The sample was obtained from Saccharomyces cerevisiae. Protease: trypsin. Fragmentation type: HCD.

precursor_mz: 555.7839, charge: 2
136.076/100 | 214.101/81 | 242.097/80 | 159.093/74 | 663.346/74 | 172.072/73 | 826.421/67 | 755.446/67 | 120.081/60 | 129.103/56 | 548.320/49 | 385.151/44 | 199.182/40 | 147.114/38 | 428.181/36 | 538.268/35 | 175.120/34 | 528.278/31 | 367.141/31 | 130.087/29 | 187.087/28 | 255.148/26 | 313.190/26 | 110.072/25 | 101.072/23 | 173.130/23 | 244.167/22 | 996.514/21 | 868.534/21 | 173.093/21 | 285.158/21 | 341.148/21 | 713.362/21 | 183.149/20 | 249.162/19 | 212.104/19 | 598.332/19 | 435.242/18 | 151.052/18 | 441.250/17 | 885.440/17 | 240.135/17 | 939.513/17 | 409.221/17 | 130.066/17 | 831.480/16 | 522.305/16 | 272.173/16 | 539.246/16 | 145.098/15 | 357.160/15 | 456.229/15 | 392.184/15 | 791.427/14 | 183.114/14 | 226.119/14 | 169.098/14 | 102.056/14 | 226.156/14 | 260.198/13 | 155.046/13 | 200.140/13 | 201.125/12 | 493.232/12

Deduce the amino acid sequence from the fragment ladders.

Precursor m/z 555.7839 at 2+ works out to 1109.553 Da neutral mass.

y series, C-terminal end first, starting from the mass of water plus a proton (19.018):
y1 175.120: +156.102 = R
y2 272.173: +97.053 = P
y3 435.242: +163.069 = Y
y4 548.320: +113.078 = L/I
y5 663.346: +115.026 = D
y6 826.421: +163.075 = Y
Last y -> MH+ (whole peptide): 284.14 = possibly F + H (order not shown)

The b ladder begins at 1.007 (a proton) and is read from the N-terminus:
b2 172.072: +171.065 = possibly G + N (order not shown)
b3 285.158: +113.086 = L/I

Reading, N- to C-terminus: {171.065}LYDLYPR (unresolved stretches are given as masses). L stands for leucine or isoleucine, which have the same mass.

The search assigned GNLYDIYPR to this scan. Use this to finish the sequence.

171.065 = GN (calculated 171.064)
Calculated mass 1109.551 Da; observed 1109.553 Da.

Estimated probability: 99%
Ion assignments: 136.076 Y immonium; 155.046 b2-NH3; 172.072 b2; 175.120 y1; 255.148 y2-NH3; 272.173 y2; 285.158 b3; 392.184 internal-LYD; 435.242 y3; 548.320 y4; 663.346 y5; 826.421 y6